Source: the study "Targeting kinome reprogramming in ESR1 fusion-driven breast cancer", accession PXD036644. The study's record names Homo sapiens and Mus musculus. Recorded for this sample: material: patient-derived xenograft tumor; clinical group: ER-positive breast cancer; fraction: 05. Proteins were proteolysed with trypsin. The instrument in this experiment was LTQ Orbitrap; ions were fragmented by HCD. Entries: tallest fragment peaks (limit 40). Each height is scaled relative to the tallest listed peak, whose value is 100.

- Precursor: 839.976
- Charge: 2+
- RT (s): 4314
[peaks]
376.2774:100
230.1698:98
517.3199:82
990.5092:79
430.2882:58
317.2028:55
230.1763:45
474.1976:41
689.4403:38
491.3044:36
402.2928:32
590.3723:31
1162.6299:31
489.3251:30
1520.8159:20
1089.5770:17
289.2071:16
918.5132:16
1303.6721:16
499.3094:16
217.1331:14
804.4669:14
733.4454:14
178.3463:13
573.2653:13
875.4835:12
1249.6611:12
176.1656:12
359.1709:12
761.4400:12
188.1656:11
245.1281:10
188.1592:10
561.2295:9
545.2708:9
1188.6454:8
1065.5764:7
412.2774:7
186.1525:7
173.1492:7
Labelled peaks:
ion	m/z
y1	376.2774
y2	491.3044
y3	590.3723
y4	689.4403
y5	804.4669
y6	918.5132
y7	1065.5764
y8	1162.6299
y9	1249.6611
b1	317.2028
b2	430.2882
b3	517.3199
b5	761.4400
b6	875.4835
b7	990.5092
b8	1089.5770
b9	1188.6454
b10	1303.6721
b2-H2O	412.2774
b3-H2O	499.3094
a1	289.2071
a2	402.2928
a3	489.3251
a5	733.4454
int PF-CO	217.1331
int PF	245.1281
int PFN	359.1709
int PFND	474.1976
int PFNDV	573.2653
cleaved tag	230.1698
Candidates, best first:
  (tmt)-SLSPFNDVVDK(tmt) - 0.99
Modified residues: a TMT 6/10/11-plex tag on the N-terminus and a TMT 6/10/11-plex tag on K11
Molecular formula: C70[13C]8H125N15[15N]2O23
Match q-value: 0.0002
Source protein: E3 ubiquitin-protein ligase RNF213 (RNF213, Q63HN8)
Residues: 4116-4126
Protein's organism: Homo sapiens
Observed mass: 1677.937 Da
Order taken from the database: none